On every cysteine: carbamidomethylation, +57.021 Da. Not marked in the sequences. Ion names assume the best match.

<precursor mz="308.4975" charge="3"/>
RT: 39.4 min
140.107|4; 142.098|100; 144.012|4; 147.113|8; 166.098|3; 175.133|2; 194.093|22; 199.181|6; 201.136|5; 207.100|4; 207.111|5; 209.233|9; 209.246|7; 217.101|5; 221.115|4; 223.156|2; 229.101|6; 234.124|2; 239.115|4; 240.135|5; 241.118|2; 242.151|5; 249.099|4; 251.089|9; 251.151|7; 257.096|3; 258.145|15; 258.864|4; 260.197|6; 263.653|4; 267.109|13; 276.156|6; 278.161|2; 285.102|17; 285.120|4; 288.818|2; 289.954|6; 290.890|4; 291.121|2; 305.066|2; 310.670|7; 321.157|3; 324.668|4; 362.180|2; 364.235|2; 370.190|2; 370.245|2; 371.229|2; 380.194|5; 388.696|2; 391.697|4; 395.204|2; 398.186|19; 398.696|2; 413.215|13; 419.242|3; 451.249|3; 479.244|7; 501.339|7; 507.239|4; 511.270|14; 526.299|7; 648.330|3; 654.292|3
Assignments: 147.113 y1; 276.156 y2; 413.215 y3; 207.111 y3++; 526.299 y4; 263.653 y4++; 285.102 b2; 398.186 b3; 511.270 b4; 648.330 b5; 324.668 b5++; 258.145 y2-H2O; 395.204 y3-H2O; 370.190 a3; 362.180 int. IHE-H2O; 364.235 int. IIH; 380.194 int. IHE
Leading candidate: HM[+15.9949]IIHEK
Probability correct: 0.70
Also possible: something unlisted (0.30)
Neutral mass: 922.471 Da

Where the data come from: The biological material was derived from Mus musculus. The sample: material: cerebrospinal fluid. Digestion was done with trypsin. Instrument: Q Exactive HF, HCD.